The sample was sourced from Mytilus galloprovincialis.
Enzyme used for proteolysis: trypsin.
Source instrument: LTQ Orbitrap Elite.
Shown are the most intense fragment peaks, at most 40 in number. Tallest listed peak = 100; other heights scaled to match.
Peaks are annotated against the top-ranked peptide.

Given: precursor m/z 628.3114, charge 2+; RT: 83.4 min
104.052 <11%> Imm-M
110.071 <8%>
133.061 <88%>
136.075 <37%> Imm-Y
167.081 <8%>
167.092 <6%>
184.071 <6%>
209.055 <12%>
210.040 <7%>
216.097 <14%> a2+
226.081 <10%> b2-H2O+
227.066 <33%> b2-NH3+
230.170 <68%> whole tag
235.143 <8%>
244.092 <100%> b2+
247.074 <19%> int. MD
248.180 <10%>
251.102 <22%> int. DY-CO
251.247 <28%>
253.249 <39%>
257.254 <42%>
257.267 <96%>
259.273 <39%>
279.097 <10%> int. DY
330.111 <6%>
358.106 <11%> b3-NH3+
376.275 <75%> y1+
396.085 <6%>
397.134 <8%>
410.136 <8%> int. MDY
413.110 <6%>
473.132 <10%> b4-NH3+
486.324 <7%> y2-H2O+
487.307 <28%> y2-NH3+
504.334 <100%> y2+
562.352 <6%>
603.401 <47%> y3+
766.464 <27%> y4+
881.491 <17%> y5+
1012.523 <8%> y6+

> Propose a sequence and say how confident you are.
DQMDYVQK[TMT6plex]
Chance of being right: 0.99
Other contenders: nothing close

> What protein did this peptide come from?
Tetraspanin (MGAL_10B025636, A0A8B6CPR0), residues 131 to 138.

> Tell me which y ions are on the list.
y1, y2, y3, y4, y5 and y6.

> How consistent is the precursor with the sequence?
Calculated m/z 628.3131 implies an error of -2.8 ppm.

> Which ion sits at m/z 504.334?
That's y2+ at m/z 504.334, in other words the last 2 residues (QK), charge 1+.